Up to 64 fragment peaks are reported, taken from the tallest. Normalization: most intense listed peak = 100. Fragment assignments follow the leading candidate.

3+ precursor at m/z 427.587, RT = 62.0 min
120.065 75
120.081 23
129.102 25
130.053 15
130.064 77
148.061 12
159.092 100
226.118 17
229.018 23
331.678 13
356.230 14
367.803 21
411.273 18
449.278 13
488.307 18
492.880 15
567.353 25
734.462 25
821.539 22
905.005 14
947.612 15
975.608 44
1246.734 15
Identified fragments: 120.065 [y1] | 159.092 [imm. W] | 226.118 [b2-NH3] | 356.230 [b3] | 411.273 [b7 2+] | 488.307 [b9 2+] | 821.539 [b7] | 947.612 [a9] | 975.608 [b9]
Sequence: KNIPRLVPGWT (very likely)
PTMs: none | Share of listed intensity explained: 51% | Bonds covered: 4 of 10 | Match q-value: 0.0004 | Protein match: Isocitrate dehydrogenase [NADP], mitochondrial (IDH2, P48735) | Location: 155-165 | Protein's organism: Homo sapiens | Measured neutral mass: 1279.739 Da | Order not fixed by the main ion series: K1-I3, P4-V7, P8-G9

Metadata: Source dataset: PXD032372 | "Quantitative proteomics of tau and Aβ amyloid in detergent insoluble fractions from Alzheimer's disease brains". This one is from Homo sapiens. The sample: material: frontal cortex; clinical group: Alzheimer's disease. Cleavage enzyme: Lys-N. Mass spectrometer Orbitrap Eclipse, fragmentation HCD.